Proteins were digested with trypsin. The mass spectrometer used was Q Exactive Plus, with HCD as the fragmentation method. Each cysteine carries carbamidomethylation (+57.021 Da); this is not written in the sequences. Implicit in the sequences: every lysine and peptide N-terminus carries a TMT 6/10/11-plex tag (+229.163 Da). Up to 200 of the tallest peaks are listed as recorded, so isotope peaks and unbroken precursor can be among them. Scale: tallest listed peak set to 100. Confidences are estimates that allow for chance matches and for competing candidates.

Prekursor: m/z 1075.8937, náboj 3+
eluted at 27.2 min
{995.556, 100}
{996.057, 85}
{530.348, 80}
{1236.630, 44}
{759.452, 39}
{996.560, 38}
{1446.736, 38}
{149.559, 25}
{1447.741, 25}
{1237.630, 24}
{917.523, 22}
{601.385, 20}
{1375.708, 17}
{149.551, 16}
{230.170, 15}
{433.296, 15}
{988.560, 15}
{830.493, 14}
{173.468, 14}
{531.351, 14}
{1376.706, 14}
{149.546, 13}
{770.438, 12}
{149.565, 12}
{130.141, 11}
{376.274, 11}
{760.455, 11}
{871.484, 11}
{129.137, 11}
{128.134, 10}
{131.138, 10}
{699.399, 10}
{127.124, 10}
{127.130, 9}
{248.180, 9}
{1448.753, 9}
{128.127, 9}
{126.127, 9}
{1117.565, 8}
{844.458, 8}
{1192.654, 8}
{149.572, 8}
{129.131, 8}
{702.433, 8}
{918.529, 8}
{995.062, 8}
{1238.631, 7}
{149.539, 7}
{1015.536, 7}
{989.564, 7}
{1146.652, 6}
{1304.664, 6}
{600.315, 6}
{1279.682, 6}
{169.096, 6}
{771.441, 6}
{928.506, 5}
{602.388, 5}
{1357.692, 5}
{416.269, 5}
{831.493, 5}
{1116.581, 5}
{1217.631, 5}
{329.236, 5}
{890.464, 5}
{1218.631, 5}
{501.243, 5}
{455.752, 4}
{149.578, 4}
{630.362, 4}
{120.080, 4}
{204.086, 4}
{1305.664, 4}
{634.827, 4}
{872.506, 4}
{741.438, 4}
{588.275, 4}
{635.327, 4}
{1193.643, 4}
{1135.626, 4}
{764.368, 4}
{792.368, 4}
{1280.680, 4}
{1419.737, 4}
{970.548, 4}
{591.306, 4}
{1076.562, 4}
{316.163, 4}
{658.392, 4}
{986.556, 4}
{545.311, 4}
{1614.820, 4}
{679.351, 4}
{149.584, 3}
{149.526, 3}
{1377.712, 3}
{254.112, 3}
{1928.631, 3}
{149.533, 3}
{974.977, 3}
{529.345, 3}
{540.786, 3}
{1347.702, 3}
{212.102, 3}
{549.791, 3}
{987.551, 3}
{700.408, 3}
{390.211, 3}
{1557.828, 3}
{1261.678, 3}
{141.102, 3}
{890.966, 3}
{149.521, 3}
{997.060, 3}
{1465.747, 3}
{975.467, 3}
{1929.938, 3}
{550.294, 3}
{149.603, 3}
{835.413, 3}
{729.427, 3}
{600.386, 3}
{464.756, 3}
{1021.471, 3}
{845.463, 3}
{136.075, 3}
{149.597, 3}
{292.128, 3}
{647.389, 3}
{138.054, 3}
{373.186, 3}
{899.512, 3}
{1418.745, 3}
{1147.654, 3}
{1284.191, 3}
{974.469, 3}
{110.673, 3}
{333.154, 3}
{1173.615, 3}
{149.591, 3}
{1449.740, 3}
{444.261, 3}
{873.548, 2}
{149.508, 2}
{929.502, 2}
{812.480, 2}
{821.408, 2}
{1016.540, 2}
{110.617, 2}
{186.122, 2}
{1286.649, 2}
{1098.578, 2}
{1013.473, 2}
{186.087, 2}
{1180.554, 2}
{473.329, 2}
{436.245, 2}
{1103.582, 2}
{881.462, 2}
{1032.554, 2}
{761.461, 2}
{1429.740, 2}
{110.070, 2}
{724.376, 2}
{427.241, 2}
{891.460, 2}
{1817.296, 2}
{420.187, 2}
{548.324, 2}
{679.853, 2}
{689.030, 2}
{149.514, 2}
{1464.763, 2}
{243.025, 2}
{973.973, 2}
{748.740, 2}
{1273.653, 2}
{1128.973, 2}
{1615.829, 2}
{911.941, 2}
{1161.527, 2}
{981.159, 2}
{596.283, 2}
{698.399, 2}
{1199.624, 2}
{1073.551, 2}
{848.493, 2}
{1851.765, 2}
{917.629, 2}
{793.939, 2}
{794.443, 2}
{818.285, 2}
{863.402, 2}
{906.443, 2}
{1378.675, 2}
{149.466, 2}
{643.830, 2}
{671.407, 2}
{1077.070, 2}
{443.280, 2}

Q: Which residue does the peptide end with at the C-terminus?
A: K, that is, lysine.

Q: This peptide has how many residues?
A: 30 residues in total.

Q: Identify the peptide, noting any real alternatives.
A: {"VSPWATGSTTSAAPAFGQSGFASAGTAPGK": "very strong"}

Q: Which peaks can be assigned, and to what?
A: 120.080 [imm F]; 126.127 [reporter ion]; 127.124 [reporter ion]; 127.130 [reporter ion]; 128.127 [reporter ion]; 128.134 [reporter ion]; 129.131 [reporter ion]; 129.137 [reporter ion]; 130.141 [reporter ion]; 131.138 [reporter ion]; 141.102 [internal-AP-CO]; 169.096 [internal-AP]; 186.087 [internal-GQ]; 230.170 [tag ion]; 292.128 [internal-SGF]; 316.163 [internal-PAF]; 329.236 [b1]; 333.154 [internal-FGQ]; 373.186 [internal-PAFG]; 376.274 [y1]; 416.269 [b2]; 420.187 [internal-FGQS]; 433.296 [y2]; 501.243 [internal-PAFGQ]; 530.348 [y3]; 531.351 [y3 isotope]; 588.275 [internal-PAFGQS]; 601.385 [y4]; 602.388 [y4 isotope]; 671.407 [a4]; 699.399 [b4]; 700.408 [b4 isotope]; 702.433 [y5]; 724.376 [y14-NH3++]; 741.438 [y6-H2O]; 759.452 [y6]; 760.455 [y6 isotope]; 761.461 [y6 2nd isotope]; 770.438 [b5]; 771.441 [b5 isotope]; 812.480 [y7-H2O]; 830.493 [y7]; 831.493 [y7 isotope]; 871.484 [b6]; 881.462 [y17-H2O++]; 890.464 [y17++]; 890.966 [y17++ isotope]; 891.460 [y17++ 2nd isotope]; 899.512 [y8-H2O]; 917.523 [y8]; 918.529 [y8 isotope]; 928.506 [b7]; 929.502 [b7 isotope]; 970.548 [y9-H2O]; 988.560 [y9]; 989.564 [y9 isotope]; 1015.536 [b8]; 1016.540 [b8 isotope]; 1098.578 [b9-H2O]; 1116.581 [b9]; 1135.626 [y10]; 1192.654 [y11]; 1199.624 [b10-H2O]; 1217.631 [b10]; 1218.631 [b10 isotope]; 1261.678 [y12-H2O]; 1279.682 [y12]; 1280.680 [y12 isotope]; 1286.649 [b11-H2O]; 1304.664 [b11]; 1305.664 [b11 isotope]; 1347.702 [a12]; 1357.692 [b12-H2O]; 1375.708 [b12]; 1376.706 [b12 isotope]; 1377.712 [b12 2nd isotope]; 1418.745 [a13]; 1419.737 [a13 isotope]; 1446.736 [b13]; 1447.741 [b13 isotope]; 1448.753 [b13 2nd isotope]; 1464.763 [y14]; 1614.820 [b15]; 1615.829 [b15 isotope]; 1929.938 [b18-NH3]

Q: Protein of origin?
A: Nucleoporin NUP159 (NUP159, G0SBS8, Chaetomium thermophilum), residues 546 to 575.